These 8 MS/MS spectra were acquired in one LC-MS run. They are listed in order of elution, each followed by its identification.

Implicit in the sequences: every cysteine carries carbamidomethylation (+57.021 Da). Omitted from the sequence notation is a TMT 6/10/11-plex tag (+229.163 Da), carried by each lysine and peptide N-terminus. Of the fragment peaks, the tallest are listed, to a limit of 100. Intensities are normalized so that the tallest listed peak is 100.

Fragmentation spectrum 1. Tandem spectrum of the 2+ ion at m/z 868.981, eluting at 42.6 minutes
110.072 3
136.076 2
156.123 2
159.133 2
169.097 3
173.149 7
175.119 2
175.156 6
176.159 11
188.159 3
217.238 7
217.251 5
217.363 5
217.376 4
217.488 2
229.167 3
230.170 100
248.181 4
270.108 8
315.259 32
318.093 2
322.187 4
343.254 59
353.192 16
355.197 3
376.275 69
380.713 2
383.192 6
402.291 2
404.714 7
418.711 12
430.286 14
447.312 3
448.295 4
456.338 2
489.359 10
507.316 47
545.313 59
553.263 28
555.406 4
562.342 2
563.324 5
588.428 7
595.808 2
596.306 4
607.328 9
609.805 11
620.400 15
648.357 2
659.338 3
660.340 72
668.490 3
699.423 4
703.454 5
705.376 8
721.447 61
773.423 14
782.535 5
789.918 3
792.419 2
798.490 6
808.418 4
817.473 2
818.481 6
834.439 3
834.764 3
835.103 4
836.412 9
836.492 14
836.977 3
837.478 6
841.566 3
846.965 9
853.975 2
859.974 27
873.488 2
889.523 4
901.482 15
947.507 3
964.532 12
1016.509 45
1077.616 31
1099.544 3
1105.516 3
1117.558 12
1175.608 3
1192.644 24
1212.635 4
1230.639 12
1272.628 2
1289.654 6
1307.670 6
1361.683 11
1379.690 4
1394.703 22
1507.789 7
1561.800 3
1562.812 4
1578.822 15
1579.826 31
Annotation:
mz,ion
376.28,y1 +K
507.32,y2 +M
620.40,y3 +I
721.45,y4 +T
964.53,y6 +QD
1077.62,y7 +L
1192.64,y8 +D
1307.67,y9 +D
1394.70,y10 +S
343.25,b1 +I
430.29,b2 +S
545.31,b3 +D
660.34,b4 +D
773.42,b5 +L
901.48,b6 +Q
1016.51,b7 +D
1117.56,b8 +T
1230.64,b9 +I
1361.68,b10 +M
947.51,y6-NH3
1175.61,y8-NH3
1289.65,y9-H2O
1099.54,b8-H2O
1212.64,b9-H2O
315.26,a1
402.29,a2
873.49,a6
859.97,precursor-H2O++
318.09,int. SDD
230.17,intact tag
Possible sequences:
  ISDDLQDTIMK, probability 0.99

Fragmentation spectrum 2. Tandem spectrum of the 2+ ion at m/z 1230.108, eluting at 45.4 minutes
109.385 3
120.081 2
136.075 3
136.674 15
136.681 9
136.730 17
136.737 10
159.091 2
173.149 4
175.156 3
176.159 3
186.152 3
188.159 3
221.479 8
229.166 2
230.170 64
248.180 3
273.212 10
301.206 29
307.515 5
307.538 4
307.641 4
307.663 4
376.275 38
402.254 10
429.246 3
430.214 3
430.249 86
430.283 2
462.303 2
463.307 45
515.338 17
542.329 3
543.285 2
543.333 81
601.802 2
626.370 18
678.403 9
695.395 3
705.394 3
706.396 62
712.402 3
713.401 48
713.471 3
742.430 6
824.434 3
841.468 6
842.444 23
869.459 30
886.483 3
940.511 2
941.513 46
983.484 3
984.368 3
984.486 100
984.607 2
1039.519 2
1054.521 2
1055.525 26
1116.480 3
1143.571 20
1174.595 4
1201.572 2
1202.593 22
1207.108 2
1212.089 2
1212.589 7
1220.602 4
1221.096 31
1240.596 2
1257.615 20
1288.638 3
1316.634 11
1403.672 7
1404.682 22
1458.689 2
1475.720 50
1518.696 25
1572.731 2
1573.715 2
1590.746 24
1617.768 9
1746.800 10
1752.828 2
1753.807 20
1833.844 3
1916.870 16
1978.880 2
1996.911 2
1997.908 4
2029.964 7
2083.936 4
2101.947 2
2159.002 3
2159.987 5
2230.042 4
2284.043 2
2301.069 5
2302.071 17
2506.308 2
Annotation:
mz,ion
376.28,y1 +K
463.31,y2 +S
626.37,y3 +Y
713.40,y4 +S
842.44,y5 +E
941.51,y6 +V
1143.57,y8 +SD
1257.62,y9 +N
1404.68,y10 +F
1475.72,y11 +A
1590.75,y12 +D
1753.81,y13 +Y
1916.87,y14 +Y
2029.96,y15 +I
2159.00,y16 +E
301.21,b1 +A
430.25,b2 +E
543.33,b3 +I
706.40,b4 +Y
869.46,b5 +Y
984.49,b6 +D
1055.53,b7 +A
1202.59,b8 +F
1316.63,b9 +N
1403.67,b10 +S
1518.70,b11 +D
1617.77,b12 +V
1746.80,b13 +E
1833.84,b14 +S
1996.91,b15 +Y
2083.94,b16 +S
695.40,y4-H2O
824.43,y5-H2O
1039.52,y7-NH3
1240.60,y9-NH3
1458.69,y11-NH3
1572.73,y12-H2O
1573.72,y12-NH3
1978.88,b15-H2O
273.21,a1
402.25,a2
515.34,a3
678.40,a4
841.47,a5
1174.60,a8
1288.64,a9
1221.10,precursor-H2O++
120.08,imm. F
136.08,imm. Y
230.17,intact tag
1997.91,b15 13C
2159.99,y16 13C
Possible sequences:
  AEIYYDAFNSDVESYSK, probability 0.99

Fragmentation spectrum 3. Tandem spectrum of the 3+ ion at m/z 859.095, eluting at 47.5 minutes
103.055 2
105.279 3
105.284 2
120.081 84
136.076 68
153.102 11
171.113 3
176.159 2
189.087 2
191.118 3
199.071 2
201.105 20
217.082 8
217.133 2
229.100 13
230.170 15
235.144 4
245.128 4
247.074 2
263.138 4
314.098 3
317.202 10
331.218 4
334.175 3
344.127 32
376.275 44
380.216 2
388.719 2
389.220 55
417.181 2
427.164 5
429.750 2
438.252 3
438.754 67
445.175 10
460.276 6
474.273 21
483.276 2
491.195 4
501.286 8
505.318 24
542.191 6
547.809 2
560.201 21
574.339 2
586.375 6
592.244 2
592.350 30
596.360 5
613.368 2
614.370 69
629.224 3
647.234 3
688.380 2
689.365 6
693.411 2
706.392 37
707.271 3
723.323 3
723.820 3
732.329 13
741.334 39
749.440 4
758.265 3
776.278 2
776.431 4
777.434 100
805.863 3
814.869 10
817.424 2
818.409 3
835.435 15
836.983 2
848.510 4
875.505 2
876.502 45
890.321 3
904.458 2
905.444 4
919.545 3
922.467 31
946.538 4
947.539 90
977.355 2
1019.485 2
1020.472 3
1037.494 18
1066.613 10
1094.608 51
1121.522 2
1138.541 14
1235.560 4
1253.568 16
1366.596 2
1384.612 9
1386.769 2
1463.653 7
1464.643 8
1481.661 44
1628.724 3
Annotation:
mz,ion
376.28,y1 +K
505.32,y2 +E
592.35,y3 +S
706.39,y4 +N
835.44,y5 +E
922.47,y6 +S
1037.49,y7 +D
1138.54,y8 +T
1253.57,y9 +D
1384.61,y10 +M
1481.66,y11 +P
741.33,y11++
1628.72,y12 +F
814.87,y12++
317.20,b1 +S
501.29,b3 +PS
614.37,b4 +I
777.43,b5 +Y
876.50,b6 +V
947.54,b7 +A
1094.61,b8 +F
574.34,y3-H2O
688.38,y4-H2O
689.37,y4-NH3
817.42,y5-H2O
818.41,y5-NH3
904.46,y6-H2O
905.44,y6-NH3
1019.49,y7-H2O
1020.47,y7-NH3
1121.52,y8-NH3
1235.56,y9-H2O
1366.60,y10-H2O
1463.65,y11-H2O
1464.64,y11-NH3
732.33,y11-H2O++
805.86,y12-H2O++
483.28,b3-H2O
596.36,b4-H2O
586.38,a4
749.44,a5
848.51,a6
919.55,a7
1066.61,a8
171.11,int. VA
189.09,int. DT-CO
199.07,int. DT-H2O
201.11,int. PM-CO
217.08,int. DT
217.13,int. FP-CO
229.10,int. PM
235.14,int. YV-CO
245.13,int. FP
247.07,int. MD
263.14,int. YV
334.18,int. YVA
344.13,int. PMD
445.18,int. PMDT
491.20,int. FPMD
560.20,int. PMDTD
647.23,int. PMDTDS
120.08,imm. F
136.08,imm. Y
230.17,intact tag
Possible sequences:
  SPSIYVAFPMDTDSENSEK, probability 0.99

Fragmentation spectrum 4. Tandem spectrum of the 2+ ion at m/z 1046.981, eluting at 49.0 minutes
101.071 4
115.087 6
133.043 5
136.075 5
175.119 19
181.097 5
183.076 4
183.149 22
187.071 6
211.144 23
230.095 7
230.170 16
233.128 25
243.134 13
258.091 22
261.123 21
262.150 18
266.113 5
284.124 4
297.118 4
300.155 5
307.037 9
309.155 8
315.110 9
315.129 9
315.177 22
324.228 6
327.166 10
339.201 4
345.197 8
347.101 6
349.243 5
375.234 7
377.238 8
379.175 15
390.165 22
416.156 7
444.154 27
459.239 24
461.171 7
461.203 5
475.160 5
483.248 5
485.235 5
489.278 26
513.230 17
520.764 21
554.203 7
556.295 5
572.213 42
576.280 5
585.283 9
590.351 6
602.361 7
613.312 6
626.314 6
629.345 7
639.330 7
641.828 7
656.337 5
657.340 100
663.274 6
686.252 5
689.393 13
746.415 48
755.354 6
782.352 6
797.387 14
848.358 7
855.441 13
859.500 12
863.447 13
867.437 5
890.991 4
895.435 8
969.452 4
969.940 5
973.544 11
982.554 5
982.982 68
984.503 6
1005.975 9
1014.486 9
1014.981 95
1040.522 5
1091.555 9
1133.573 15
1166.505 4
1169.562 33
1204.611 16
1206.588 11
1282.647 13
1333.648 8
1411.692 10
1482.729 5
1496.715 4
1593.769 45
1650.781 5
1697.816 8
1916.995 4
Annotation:
mz,ion
175.12,y1 +R
379.18,y3 +GM[+15.9949]
377.24,b1 +F
590.35,b4 +GGV
863.45,b7 +SAD
1091.56,b9 +LD
1206.59,b10 +D
315.18,y3-CH4SO
1650.78,b14-CH4SO
349.24,a1
1014.98,precursor-CH4SO++
230.17,intact tag
Possible sequences:
  FGGVSADLDDVFM[+15.9949]DGM[+15.9949]R, probability 0.90
Likely co-fragmented peptide: DNPTPTQGEIEATNPCGEQPLLPYEACNLGSINLSR (4+, m/z 1047.01): y2 262.15, y3 375.23, b2 459.24, y4 489.28, b3 556.30, y5 602.36, b4 657.34, y6 689.39, y7 746.42, b6 855.44, y8 859.50, y9 973.54, b8 1040.52, y10 1133.57, b9 1169.56, y11 1204.61, b10 1282.65, y12 1333.65, b11 1411.69, b12 1482.73, y13 1496.72, y14 1593.77, b14 1697.82, y17 1917.00

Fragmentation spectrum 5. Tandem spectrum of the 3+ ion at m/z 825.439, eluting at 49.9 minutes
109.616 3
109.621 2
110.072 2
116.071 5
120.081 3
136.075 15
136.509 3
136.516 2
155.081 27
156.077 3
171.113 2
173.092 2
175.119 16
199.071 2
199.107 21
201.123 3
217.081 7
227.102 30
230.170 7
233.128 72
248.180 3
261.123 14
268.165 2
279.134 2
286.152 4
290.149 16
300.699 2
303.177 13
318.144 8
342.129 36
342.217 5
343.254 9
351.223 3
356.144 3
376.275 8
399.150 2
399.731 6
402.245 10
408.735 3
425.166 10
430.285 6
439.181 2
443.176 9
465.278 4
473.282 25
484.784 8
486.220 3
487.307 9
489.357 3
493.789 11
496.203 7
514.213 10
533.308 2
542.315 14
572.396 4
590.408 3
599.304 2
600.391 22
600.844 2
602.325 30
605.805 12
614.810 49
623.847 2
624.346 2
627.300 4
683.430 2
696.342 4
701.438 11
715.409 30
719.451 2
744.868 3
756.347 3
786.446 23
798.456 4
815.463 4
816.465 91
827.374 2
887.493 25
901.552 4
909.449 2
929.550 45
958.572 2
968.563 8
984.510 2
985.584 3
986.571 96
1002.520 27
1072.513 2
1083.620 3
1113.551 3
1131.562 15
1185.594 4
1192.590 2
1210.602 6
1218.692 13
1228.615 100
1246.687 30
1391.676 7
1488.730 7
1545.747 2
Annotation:
mz,ion
175.12,y1 +R
303.18,y2 +Q
402.25,y3 +V
473.28,y4 +A
602.33,y5 +E
715.41,y6 +I
786.45,y7 +A
887.49,y8 +T
1002.52,y9 +D
1131.56,y10 +E
1228.62,y11 +P
614.81,y11++
1391.68,y12 +Y
696.34,y12++
1488.73,y13 +P
744.87,y13++
1545.75,y14 +G
343.25,b1 +L
430.29,b2 +S
487.31,b3 +G
600.39,b4 +L
701.44,b5 +T
816.47,b6 +D
929.55,b7 +L
986.57,b8 +G
1083.62,b9 +P
1246.69,b10 +Y
286.15,y2-NH3
984.51,y9-H2O
1113.55,y10-H2O
1210.60,y11-H2O
605.81,y11-H2O++
683.43,b5-H2O
798.46,b6-H2O
968.56,b8-H2O
572.40,a4
901.55,a7
958.57,a8
1218.69,a10
155.08,int. GP
171.11,int. GL
173.09,int. TA
199.07,int. TD-H2O
199.11,int. PE-CO
217.08,int. TD
227.10,int. PE
233.13,int. PY-CO
261.12,int. PY
268.17,int. LGP
318.14,int. GPY
342.13,int. PED
443.18,int. PEDT
514.21,int. PEDTA
627.30,int. PEDTAI
136.08,imm. Y
230.17,intact tag
Possible sequences:
  LSGLTDLGPYPEDTAIEAVQR, probability 0.99

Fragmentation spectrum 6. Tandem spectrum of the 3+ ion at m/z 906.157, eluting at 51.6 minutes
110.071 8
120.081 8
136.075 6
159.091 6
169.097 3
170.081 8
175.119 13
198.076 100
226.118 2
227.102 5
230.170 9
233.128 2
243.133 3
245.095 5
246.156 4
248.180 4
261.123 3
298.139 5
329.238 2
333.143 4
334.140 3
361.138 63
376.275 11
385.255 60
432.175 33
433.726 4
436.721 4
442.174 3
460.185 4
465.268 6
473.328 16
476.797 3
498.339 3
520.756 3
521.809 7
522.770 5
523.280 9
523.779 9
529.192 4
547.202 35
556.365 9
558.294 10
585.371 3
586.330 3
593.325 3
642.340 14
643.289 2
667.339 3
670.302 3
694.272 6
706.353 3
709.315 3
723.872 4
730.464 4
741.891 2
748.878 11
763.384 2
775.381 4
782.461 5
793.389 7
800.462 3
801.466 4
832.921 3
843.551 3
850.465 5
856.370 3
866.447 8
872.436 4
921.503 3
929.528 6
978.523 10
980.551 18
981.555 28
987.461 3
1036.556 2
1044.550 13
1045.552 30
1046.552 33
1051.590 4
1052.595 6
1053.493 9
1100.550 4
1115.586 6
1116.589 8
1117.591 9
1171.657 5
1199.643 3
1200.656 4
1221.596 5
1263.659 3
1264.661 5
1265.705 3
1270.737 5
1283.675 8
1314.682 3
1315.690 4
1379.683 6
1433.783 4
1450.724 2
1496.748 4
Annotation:
mz,ion
376.28,y1 +K
593.33,y3 +CG
850.47,y6 +GSL
921.50,y7 +A
978.52,y8 +G
1115.59,y9 +H
558.29,y9++
1283.68,y11 +PA
642.34,y11++
723.87,y12++ +Y
329.24,b1 +V
556.37,b4 +GGL
782.46,b6 +PE
929.53,b7 +F
1171.66,b9 +LE
1433.78,b11 +VY
110.07,imm. H
120.08,imm. F
136.08,imm. Y
230.17,intact tag
1116.59,y9 13C
1117.59,y9 13C2
Possible sequences:
  VGGLPEFLEVYPAHGAGSLCGK, probability 0.99

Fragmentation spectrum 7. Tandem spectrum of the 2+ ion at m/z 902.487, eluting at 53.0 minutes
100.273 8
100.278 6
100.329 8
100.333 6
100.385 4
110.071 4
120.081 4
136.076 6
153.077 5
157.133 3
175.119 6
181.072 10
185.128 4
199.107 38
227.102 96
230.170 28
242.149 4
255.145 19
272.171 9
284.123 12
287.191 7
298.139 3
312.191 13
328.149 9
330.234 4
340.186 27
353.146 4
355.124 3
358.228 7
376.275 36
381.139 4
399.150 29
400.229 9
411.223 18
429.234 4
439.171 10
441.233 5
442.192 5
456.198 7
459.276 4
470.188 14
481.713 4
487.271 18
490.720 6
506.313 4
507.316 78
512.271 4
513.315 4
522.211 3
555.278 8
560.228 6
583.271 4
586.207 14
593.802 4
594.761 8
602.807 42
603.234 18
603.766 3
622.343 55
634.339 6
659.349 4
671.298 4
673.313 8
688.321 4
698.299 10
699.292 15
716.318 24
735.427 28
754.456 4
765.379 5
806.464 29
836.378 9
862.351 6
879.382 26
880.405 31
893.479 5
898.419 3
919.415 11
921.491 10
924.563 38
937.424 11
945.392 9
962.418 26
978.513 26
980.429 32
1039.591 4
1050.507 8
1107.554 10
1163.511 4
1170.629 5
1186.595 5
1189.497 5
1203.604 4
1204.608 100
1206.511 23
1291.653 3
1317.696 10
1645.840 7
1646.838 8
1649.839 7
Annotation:
mz,ion
175.12,y1 +R
272.17,y2 +P
400.23,y4 +GA
513.32,y5 +I
754.46,y7 +LQ
924.56,y9 +GI
1039.59,y10 +D
1170.63,y11 +M
1317.70,y12 +F
659.35,y12++
287.19,b1 +G
358.23,b2 +A
487.27,b3 +E
634.34,b4 +F
765.38,b5 +M
880.41,b6 +D
937.42,b7 +G
1050.51,b8 +I
1291.65,b10 +LQ
255.15,y2-NH3
919.42,b7-H2O
330.23,a2
459.28,a3
893.48,precursor-H2O++
120.08,imm. F
230.17,intact tag
Possible sequences:
  GAEFMDGILQIGAPR, probability 0.99

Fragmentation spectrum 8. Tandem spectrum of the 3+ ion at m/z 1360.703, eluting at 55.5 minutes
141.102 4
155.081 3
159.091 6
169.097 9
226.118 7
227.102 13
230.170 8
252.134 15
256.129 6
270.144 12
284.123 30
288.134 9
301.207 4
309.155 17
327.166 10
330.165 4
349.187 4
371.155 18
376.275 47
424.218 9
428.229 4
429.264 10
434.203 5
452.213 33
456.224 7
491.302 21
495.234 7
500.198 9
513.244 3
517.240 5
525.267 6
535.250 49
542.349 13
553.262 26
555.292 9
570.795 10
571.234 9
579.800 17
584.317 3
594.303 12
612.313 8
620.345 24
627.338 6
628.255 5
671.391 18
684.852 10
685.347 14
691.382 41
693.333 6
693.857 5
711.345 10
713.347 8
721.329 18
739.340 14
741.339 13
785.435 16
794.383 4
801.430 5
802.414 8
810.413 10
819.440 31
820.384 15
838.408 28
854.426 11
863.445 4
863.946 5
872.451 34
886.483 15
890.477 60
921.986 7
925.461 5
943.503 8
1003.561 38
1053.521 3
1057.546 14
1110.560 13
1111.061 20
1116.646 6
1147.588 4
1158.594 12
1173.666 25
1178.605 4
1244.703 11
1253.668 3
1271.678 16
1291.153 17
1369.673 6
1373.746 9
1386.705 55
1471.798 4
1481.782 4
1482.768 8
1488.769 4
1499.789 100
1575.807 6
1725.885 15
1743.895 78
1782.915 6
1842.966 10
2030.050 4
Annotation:
mz,ion
376.28,y1 +K
491.30,y2 +D
620.35,y3 +E
691.38,y4 +A
819.44,y5 +Q
890.48,y6 +A
1003.56,y7 +L
1116.65,y8 +L
1173.67,y9 +G
1244.70,y10 +A
1373.75,y11 +E
1488.77,y12 +D
1575.81,y13 +S
1743.90,y15 +PA
872.45,y15++
1842.97,y16 +V
921.99,y16++
1291.15,y23++
301.21,b1 +A
429.26,b2 +Q
542.35,b3 +I
671.39,b4 +E
785.44,b5 +N
886.48,b6 +T
943.50,b7 +G
1057.55,b8 +N
1158.59,b9 +T
1271.68,b10 +L
1386.71,b11 +D
1499.79,b12 +L
1725.89,b14 +PE
1782.92,b15 +G
801.43,y5-H2O
802.41,y5-NH3
863.45,y15-H2O++
863.95,y15-NH3++
1253.67,b10-H2O
1369.67,b11-NH3
1481.78,b12-H2O
1482.77,b12-NH3
1471.80,a12
141.10,int. PA-CO
155.08,int. GP
169.10,int. PA
226.12,int. GPA
227.10,int. PE
252.13,int. PAT-H2O
256.13,int. PAS
270.14,int. PAT
284.12,int. PEG
288.13,int. TW
327.17,int. GPAT
330.17,int. TLD
371.16,int. PASD
452.21,int. PEGPA
456.22,int. PATW
500.20,int. PASDE
553.26,int. PEGPAT
555.29,int. PATWV
571.23,int. PASDEA
159.09,imm. W
230.17,intact tag
Possible sequences:
  AQIENTGNTLDLPEGPATWVPASDEAGLLAQAEDK, probability 0.99

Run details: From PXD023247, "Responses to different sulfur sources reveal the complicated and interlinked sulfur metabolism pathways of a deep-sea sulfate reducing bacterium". The specimen is from Oceanidesulfovibrio marinus. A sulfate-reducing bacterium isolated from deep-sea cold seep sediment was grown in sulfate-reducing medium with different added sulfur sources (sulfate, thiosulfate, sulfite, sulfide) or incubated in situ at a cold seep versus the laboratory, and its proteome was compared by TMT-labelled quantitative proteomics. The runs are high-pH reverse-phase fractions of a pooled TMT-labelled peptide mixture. Experimental condition: run type: fraction series; strain: CS1; material: cells. Digestion protease: trypsin. Spectra from Q Exactive Plus, fragmentation method HCD.